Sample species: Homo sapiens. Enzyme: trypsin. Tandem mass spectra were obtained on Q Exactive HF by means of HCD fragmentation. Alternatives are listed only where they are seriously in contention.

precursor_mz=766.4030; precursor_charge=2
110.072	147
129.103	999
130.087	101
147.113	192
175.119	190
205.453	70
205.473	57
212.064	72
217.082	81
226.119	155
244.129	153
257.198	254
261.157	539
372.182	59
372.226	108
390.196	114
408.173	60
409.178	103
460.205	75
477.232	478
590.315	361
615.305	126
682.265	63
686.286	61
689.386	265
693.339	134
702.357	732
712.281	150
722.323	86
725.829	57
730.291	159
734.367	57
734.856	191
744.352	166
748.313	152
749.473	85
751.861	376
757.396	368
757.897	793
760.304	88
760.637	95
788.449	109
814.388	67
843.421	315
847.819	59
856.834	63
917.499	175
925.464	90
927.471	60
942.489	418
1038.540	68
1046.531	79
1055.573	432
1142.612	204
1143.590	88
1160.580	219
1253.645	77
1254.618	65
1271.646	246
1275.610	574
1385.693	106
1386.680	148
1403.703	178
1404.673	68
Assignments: y1-H2O+ (129.103), y1-NH3+ (130.087), y1+ (147.113), int SE (217.082), y2-NH3+ (244.129), b2+ (257.198), y2+ (261.157), y3-H2O+ (372.182), b3+ (372.226), y3+ (390.196), y4-NH3+ (460.205), y4+ (477.232), y5+ (590.315), b5+ (615.305), y6+ (689.386), b12++ (693.339), y12++ (702.357), b6+ (744.352), parent-H2O++ (757.396), parent-NH3++ (757.897), y7+ (788.449), b7+ (843.421), y8+ (917.499), b8-NH3+ (925.464), b8+ (942.489), b9-NH3+ (1038.540), y9+ (1046.531), b9+ (1055.573), b10+ (1142.612), y10+ (1160.580), b11-H2O+ (1253.645), b11-NH3+ (1254.618), b11+ (1271.646), y11+ (1275.610), b12+ (1385.693), y12-NH3+ (1386.680), y12+ (1403.703)
Proposed sequence: KKDNEEVVLSENK
Assignment confidence: 0.99
PTMs: none
Molecular formula: C64H110N18O25
Calculated monoisotopic mass: 1530.7890 Da
Mass error: +1.6 ppm
Matched intensity: 77%
Bonds covered: 12 of 12
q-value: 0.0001
Observed mass: 1530.791 Da
Order taken from the database: none